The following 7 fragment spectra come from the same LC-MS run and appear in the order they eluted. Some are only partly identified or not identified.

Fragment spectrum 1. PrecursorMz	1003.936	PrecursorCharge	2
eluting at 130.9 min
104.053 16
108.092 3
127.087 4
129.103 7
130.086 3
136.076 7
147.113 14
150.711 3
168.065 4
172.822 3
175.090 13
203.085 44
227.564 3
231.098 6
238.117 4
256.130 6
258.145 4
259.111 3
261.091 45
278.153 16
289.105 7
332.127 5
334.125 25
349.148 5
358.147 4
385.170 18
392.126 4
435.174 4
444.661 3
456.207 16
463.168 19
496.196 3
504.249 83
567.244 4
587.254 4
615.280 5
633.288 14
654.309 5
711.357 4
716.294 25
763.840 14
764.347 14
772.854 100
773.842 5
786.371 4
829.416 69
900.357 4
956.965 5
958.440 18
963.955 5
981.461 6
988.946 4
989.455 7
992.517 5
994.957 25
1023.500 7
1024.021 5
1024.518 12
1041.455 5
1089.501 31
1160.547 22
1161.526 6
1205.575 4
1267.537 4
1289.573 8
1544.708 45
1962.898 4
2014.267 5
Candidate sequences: {"AMMEPGTEAMEPVEPEMK": "near certain"}
Modifications: none | Chemical formula: C83H135N19O30S4 | Intensity explained: 76% | Protein's organism: Homo sapiens
Annotated peaks: 104.053 is immonium M | 129.103 is y1-H2O+ | 130.086 is y1-NH3+ | 147.113 is y1+ | 175.090 is a2+ | 203.085 is b2+ | 231.098 is int TE | 238.117 is int PGT-H2O | 256.130 is int PGT | 261.091 is int ME | 278.153 is y2+ | 332.127 is int EAM | 334.125 is b3+ | 385.170 is int EPGT | 435.174 is a4+ | 456.207 is int PGTEA | 463.168 is b4+ | 504.249 is y4+ | 587.254 is int PGTEAM | 615.280 is y5-H2O+ | 633.288 is y5+ | 763.840 is y14-H2O++ | 764.347 is y14-NH3++ | 772.854 is y14++ | 829.416 is y7+ | 900.357 is b9-H2O+ | 958.440 is y8+ | 1089.501 is y9+ | 1160.547 is y10+ | 1289.573 is y11+ | 1544.708 is y14+

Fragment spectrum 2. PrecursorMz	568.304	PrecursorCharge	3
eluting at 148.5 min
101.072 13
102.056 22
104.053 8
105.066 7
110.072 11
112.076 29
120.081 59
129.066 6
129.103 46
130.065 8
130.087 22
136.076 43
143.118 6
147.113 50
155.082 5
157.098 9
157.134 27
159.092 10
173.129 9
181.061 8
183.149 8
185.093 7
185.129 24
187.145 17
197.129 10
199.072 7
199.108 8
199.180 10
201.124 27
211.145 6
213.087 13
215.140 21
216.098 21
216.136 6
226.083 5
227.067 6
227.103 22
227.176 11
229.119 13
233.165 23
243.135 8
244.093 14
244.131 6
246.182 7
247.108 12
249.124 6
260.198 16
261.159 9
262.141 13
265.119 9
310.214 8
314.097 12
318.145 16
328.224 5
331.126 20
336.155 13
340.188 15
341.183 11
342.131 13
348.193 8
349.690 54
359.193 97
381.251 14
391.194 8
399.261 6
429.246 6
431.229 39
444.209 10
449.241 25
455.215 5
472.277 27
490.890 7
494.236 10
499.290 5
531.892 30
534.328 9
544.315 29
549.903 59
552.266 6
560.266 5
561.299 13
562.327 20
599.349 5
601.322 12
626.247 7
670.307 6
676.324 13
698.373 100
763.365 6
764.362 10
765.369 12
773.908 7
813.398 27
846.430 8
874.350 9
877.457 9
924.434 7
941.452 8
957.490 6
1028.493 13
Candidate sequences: {"IAYTILSQDPELPDK": "near certain"}
Modifications: none | Chemical formula: C77H123N17O26 | Intensity explained: 67% | Protein's organism: Homo sapiens
Annotated peaks: 101.072 is immonium Q | 102.056 is immonium E | 129.103 is y1-H2O+ | 130.087 is y1-NH3+ | 136.076 is immonium Y | 147.113 is y1+ | 157.134 is a2+ | 173.129 is int LS-CO | 183.149 is int LP-CO | 185.093 is int DP-CO | 185.129 is b2+ | 187.145 is int TI-CO | 197.129 is int TI-H2O | 199.108 is int PE-CO | 199.180 is int IL-CO | 201.124 is int LS | 211.145 is int LP | 213.087 is int DP | 215.140 is int TI | 216.098 is int SQ | 227.103 is int PE | 227.176 is int IL | 243.135 is int EL | 244.093 is int QD | 244.131 is y2-H2O+ | 247.108 is int YT-H2O | 262.141 is y2+ | 265.119 is int YT | 310.214 is int TIL-H2O | 318.145 is int AYT-H2O | 328.224 is int TIL | 331.126 is int SQD | 336.155 is int AYT | 340.188 is int PEL | 341.183 is y3-H2O+ | 342.131 is int DPE | 348.193 is b3+ | 349.690 is y6++ | 359.193 is y3+ | 431.229 is b4-H2O+ | 444.209 is int LSQD | 449.241 is b4+ | 455.215 is int DPEL | 472.277 is y4+ | 534.328 is a5+ | 544.315 is b5-H2O+ | 552.266 is int PELPD | 562.327 is b5+ | 601.322 is y5+ | 698.373 is y6+ | 813.398 is y7+ | 924.434 is y8-NH3+ | 941.452 is y8+ | 1028.493 is y9+

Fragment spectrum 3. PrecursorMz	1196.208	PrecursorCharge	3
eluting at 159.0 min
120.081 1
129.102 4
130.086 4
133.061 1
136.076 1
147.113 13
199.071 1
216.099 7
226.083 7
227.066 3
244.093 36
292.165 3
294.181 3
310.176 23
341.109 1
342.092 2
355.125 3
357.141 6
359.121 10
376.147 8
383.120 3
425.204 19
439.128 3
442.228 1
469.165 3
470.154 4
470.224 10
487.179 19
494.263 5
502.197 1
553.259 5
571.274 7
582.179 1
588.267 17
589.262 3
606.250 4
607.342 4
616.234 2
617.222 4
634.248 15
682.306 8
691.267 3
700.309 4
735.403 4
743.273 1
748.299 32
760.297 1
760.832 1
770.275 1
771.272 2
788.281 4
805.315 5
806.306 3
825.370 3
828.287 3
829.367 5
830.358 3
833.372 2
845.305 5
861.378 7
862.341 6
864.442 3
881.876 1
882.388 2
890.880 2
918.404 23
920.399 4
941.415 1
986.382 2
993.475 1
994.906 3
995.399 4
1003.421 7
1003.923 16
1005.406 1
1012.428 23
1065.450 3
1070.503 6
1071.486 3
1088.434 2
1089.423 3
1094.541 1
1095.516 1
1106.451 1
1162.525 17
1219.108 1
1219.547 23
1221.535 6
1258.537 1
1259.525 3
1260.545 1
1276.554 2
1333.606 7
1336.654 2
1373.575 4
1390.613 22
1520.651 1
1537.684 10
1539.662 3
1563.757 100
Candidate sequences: {"K(ac)VQC(cam)DVSVGFIC(cam)KNEDQFGNGPFGLC(cam)YDYK": "toss-up", "KVQC(cam)DVSVGFIC(cam)K(ac)NEDQFGNGPFGLC(cam)YDYK": "long shot", "(ac)-KVQC(cam)DVSVGFIC(cam)KNEDQFGNGPFGLC(cam)YDYK": "long shot"}
The doubt is over which residue is modified.
Protein's organism: Homo sapiens
Annotated peaks for the leading candidate: 120.081 is immonium F | 129.102 is y1-H2O+ | 130.086 is y1-NH3+ | 136.076 is immonium Y | 147.113 is y1+ | 216.099 is int NE-CO | 226.083 is int NE-H2O | 244.093 is int NE | 292.165 is y2-H2O+ | 310.176 is y2+ | 341.109 is int NED-H2O | 359.121 is int NED | 425.204 is y3+ | 439.128 is int C(cam)YD | 487.179 is int NEDQ | 588.267 is y4+ | 748.299 is y5+ | 760.832 is y13-NH3++ | 833.372 is y14++ | 861.378 is y6+ | 881.876 is y15-H2O++ | 890.880 is y15++ | 918.404 is y7+ | 1003.421 is y17-H2O++ | 1003.923 is y17-NH3++ | 1012.428 is y17++ | 1162.525 is y9+ | 1219.547 is y10+ | 1373.575 is y12-NH3+ | 1390.613 is y12+ | 1520.651 is y13-NH3+ | 1537.684 is y13+ | 1563.757 is b13+

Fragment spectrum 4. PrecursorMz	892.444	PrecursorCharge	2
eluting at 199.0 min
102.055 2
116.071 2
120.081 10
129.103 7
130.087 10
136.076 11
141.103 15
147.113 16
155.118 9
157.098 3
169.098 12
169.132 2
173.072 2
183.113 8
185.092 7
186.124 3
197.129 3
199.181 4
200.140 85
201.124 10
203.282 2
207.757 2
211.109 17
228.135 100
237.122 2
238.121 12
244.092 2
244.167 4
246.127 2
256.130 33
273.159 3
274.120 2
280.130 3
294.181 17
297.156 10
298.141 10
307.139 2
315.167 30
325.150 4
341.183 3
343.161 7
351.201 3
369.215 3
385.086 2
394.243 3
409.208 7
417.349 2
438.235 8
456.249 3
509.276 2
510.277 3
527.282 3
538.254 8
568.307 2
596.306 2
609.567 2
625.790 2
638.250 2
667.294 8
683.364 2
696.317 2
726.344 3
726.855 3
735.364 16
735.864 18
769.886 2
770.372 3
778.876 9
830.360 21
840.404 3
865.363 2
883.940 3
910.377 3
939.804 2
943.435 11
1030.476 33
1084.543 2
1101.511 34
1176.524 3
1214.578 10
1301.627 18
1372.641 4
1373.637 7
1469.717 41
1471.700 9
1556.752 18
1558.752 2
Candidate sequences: {"NISPASLASLYEEDFK": "near certain"}
Modifications: none | Chemical formula: C80H122N18O28 | Intensity explained: 82% | Protein's organism: Homo sapiens
Annotated peaks: 102.055 is immonium E | 120.081 is immonium F | 129.103 is y1-H2O+ | 130.087 is y1-NH3+ | 136.076 is immonium Y | 141.103 is int PA-CO | 147.113 is y1+ | 157.098 is int SP-CO | 169.098 is int PA | 183.113 is int IS-H2O | 185.092 is int SP | 200.140 is a2+ | 201.124 is int IS | 211.109 is b2-NH3+ | 228.135 is b2+ | 238.121 is int SPA-H2O | 256.130 is int SPA | 294.181 is y2+ | 297.156 is b3-H2O+ | 298.141 is b3-NH3+ | 315.167 is b3+ | 343.161 is int SPAS | 369.215 is int ISPA | 409.208 is y3+ | 527.282 is int PASLAS | 538.254 is y4+ | 667.294 is y5+ | 683.364 is b7+ | 726.855 is y13-NH3++ | 735.364 is y13++ | 735.864 is y13++ isotope | 770.372 is y14-NH3++ | 778.876 is y14++ | 830.360 is y6+ | 883.940 is p-NH3++ | 943.435 is y7+ | 1030.476 is y8+ | 1101.511 is y9+ | 1301.627 is y11+ | 1469.717 is y13+ | 1556.752 is y14+

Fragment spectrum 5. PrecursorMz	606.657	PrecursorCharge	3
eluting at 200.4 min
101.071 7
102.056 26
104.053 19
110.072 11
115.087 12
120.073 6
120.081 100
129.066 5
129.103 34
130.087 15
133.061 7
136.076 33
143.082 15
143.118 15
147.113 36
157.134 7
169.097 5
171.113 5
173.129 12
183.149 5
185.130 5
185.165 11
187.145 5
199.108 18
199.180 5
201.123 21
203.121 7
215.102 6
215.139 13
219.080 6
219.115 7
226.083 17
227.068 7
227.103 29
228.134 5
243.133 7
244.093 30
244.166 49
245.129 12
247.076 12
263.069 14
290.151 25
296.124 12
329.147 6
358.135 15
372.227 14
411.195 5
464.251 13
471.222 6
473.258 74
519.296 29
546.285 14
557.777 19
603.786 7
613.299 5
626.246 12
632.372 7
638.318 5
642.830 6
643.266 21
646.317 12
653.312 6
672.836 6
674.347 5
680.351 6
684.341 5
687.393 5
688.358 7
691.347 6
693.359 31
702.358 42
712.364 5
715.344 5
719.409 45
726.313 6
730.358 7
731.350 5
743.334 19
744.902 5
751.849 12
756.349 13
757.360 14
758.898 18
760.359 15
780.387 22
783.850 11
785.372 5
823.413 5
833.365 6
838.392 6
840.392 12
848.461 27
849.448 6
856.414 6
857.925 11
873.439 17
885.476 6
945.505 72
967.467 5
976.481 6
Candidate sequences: {"AAFLNENLPESIFGAPK": "near certain"}
Modifications: none | Chemical formula: C84H128N20O25 | Intensity explained: 57% | Protein's organism: Homo sapiens
Annotated peaks: 101.071 is int GA-CO | 102.056 is immonium E | 115.087 is a2+ | 120.081 is immonium F | 129.066 is int GA | 129.103 is y1-H2O+ | 130.087 is y1-NH3+ | 143.082 is b2+ | 147.113 is y1+ | 169.097 is int AP | 173.129 is int SI-CO | 199.108 is int PE-CO | 201.123 is int SI | 219.115 is int AF | 226.083 is int NE-H2O | 227.103 is int PE | 228.134 is int LN | 244.093 is int NE | 244.166 is y2+ | 290.151 is b3+ | 358.135 is int NEN | 372.227 is y4+ | 464.251 is y9-H2O++ | 471.222 is int LNEN | 473.258 is y9++ | 519.296 is y5+ | 632.372 is y6+ | 642.830 is y12-NH3++ | 646.317 is b6+ | 719.409 is y7+ | 743.334 is b7-NH3+ | 760.359 is b7+ | 848.461 is y8+ | 856.414 is b8-NH3+ | 873.439 is b8+ | 945.505 is y9+

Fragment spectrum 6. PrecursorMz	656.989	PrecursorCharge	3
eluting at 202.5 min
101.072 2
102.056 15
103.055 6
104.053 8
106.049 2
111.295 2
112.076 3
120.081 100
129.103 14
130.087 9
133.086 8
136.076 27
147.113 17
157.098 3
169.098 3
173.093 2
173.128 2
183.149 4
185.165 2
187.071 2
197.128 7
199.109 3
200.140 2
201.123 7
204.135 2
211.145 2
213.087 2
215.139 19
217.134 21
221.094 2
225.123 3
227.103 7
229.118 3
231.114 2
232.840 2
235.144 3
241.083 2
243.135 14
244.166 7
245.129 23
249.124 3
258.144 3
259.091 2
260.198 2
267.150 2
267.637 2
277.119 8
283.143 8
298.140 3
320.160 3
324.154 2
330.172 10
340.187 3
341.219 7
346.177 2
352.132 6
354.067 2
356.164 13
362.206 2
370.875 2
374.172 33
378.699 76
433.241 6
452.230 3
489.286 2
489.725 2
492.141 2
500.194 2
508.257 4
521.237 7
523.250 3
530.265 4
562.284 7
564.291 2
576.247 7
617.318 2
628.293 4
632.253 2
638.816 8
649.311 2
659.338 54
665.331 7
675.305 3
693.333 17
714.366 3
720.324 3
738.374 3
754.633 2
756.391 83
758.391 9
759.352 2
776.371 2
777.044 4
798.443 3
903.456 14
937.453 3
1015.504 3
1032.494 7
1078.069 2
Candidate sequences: {"ELMYGVPFEFPPEAQSK": "near certain"}
Modifications: none | Chemical formula: C92H133N19O27S | Intensity explained: 80% | Protein's organism: Homo sapiens
Annotated peaks: 101.072 is immonium Q | 102.056 is a1+ | 104.053 is immonium M | 120.081 is immonium F | 129.103 is y1-H2O+ | 130.087 is y1-NH3+ | 136.076 is immonium Y | 147.113 is y1+ | 157.098 is int GV | 173.093 is y3-NH3++ | 197.128 is int VP | 199.109 is int PE-CO | 215.139 is a2+ | 217.134 is int PF-CO | 221.094 is int YG | 225.123 is b2-H2O+ | 227.103 is int PE | 243.135 is b2+ | 245.129 is int PF | 249.124 is int FE-CO | 277.119 is int FE | 298.140 is int PEA | 320.160 is int YGV | 324.154 is int PPE | 330.172 is y6++ | 346.177 is a3+ | 352.132 is int MYG | 356.164 is b3-H2O+ | 362.206 is y3+ | 374.172 is b3+ | 378.699 is y7++ | 433.241 is y4+ | 452.230 is y8++ | 523.250 is int PPEAQ | 562.284 is y5+ | 576.247 is b5-H2O+ | 638.816 is y11++ | 659.338 is y6+ | 665.331 is a6+ | 693.333 is b6+ | 738.374 is y7-H2O+ | 756.391 is y7+ | 903.456 is y8+ | 937.453 is b8+ | 1032.494 is y9+

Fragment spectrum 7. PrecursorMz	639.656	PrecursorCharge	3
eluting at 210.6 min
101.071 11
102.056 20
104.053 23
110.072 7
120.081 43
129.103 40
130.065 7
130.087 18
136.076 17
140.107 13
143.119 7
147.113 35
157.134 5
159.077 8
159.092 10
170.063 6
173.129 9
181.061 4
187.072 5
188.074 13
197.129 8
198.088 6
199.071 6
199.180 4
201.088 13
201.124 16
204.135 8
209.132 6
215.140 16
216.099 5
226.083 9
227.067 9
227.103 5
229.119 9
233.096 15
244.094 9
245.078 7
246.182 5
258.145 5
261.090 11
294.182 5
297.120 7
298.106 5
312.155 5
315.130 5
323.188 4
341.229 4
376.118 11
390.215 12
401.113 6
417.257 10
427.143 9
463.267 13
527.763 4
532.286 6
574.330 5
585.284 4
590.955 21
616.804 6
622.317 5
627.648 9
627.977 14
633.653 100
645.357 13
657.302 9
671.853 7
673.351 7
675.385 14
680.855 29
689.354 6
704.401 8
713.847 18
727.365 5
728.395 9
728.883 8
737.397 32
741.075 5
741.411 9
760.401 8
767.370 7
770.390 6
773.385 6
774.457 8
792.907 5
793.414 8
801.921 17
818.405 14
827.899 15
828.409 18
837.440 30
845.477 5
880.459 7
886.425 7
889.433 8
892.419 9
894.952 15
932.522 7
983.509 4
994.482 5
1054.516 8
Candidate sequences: {"QDAEIARLMEDLDRNK": "near certain"}
Modifications: none | Chemical formula: C78H133N25O29S | Intensity explained: 54% | Protein's organism: Homo sapiens
Annotated peaks: 101.071 is a1+ | 102.056 is immonium E | 104.053 is immonium M | 129.103 is y1-H2O+ | 130.087 is y1-NH3+ | 147.113 is y1+ | 159.077 is int DA-CO | 187.072 is int DA | 201.088 is int AE | 201.124 is int DL-CO | 209.132 is y3++ | 216.099 is a2+ | 226.083 is b2-H2O+ | 227.067 is b2-NH3+ | 229.119 is int DL | 233.096 is int ME-CO | 244.094 is b2+ | 245.078 is int ED | 261.090 is int ME | 297.120 is b3-H2O+ | 298.106 is b3-NH3+ | 315.130 is b3+ | 323.188 is y5++ | 341.229 is int IAR | 376.118 is int MED | 417.257 is y3+ | 427.143 is b4-NH3+ | 532.286 is y4+ | 633.653 is p-H2O+++ | 671.853 is y11-H2O++ | 680.855 is y11++ | 728.395 is y12-H2O++ | 728.883 is y12-NH3++ | 737.397 is y12++ | 760.401 is y6+ | 767.370 is b7-NH3+ | 792.907 is y13-H2O++ | 793.414 is y13-NH3++ | 801.921 is y13++ | 837.440 is y14++ | 880.459 is b8-NH3+ | 889.433 is y7+ | 894.952 is y15++

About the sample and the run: Sample origin: Homo sapiens. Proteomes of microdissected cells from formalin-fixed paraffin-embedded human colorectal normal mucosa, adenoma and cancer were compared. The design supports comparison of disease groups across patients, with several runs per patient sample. Note that fragmentation was by HCD.